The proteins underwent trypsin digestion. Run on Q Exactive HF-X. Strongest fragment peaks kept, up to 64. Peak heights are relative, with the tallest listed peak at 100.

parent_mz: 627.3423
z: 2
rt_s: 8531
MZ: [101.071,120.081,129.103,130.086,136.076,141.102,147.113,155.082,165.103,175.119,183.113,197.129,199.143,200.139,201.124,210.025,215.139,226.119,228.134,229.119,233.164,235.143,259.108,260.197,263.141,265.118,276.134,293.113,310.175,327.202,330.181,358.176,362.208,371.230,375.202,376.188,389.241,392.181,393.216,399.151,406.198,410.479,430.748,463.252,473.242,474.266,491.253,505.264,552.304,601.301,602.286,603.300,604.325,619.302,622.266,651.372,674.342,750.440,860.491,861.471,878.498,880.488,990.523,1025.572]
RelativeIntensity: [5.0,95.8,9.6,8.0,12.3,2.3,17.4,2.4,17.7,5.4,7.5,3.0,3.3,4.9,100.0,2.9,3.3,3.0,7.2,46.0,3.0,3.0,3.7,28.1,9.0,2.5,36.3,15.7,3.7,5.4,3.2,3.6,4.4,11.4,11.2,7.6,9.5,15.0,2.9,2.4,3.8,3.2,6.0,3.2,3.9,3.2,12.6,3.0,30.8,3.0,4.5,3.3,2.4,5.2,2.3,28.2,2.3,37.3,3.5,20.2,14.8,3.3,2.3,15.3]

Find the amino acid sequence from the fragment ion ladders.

Since the precursor at m/z 627.3423 has charge 2+, its neutral mass is 1252.670 Da.

y series from the C-terminal end, starting value H2O + H+ (19.018):
y1 147.113: +128.095 = K
y2 260.197: +113.084 = L/I
y3 389.241: +129.044 = E
y4 552.304: +163.063 = Y
y5 651.372: +99.068 = V
y6 750.440: +99.068 = V
y7 878.498: +128.058 = Q
y8 1025.572: +147.074 = F
Step from the last y ion to MH+: 228.11 = perhaps D + L/I, or E + V, or M + P, or N + N (order unknown)

b series, N-terminal end first, starting from the mass of a proton (1.007):
b2 229.119: +228.112 = perhaps D + L/I, or E + V, or M + P (order unknown)
b3 376.188: +147.069 = F

From these steps alone: [228.112 Da]FQVVYELK. Leu and Ile weigh the same, so both are written L.

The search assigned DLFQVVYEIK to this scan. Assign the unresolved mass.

228.112 = DL (calculated 228.111)
The peptide's calculated mass is 1252.670 Da.

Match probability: 0.99
Explained peaks: 147.113 y1, 260.197 y2, 389.241 y3, 552.304 y4, 651.372 y5, 750.440 y6, 878.498 y7, 1025.572 y8, 229.119 b2, 376.188 b3, 129.103 y1-H2O, 130.086 y1-NH3, 371.230 y3-H2O, 860.491 y7-H2O, 861.471 y7-NH3, 430.748 y7-H2O++, 358.176 b3-H2O, 201.124 a2, 199.143 internal VV, 200.139 internal QV-CO, 228.134 internal QV, 235.143 internal VY-CO, 263.141 internal VY, 265.118 internal YE-CO, 276.134 internal FQ, 293.113 internal YE, 327.202 internal QVV, 362.208 internal VVY, 375.202 internal FQV, 392.181 internal VYE, 406.198 internal YEI, 491.253 internal VVYE, 505.264 internal VYEI, 101.071 immonium Q, 120.081 immonium F, 136.076 immonium Y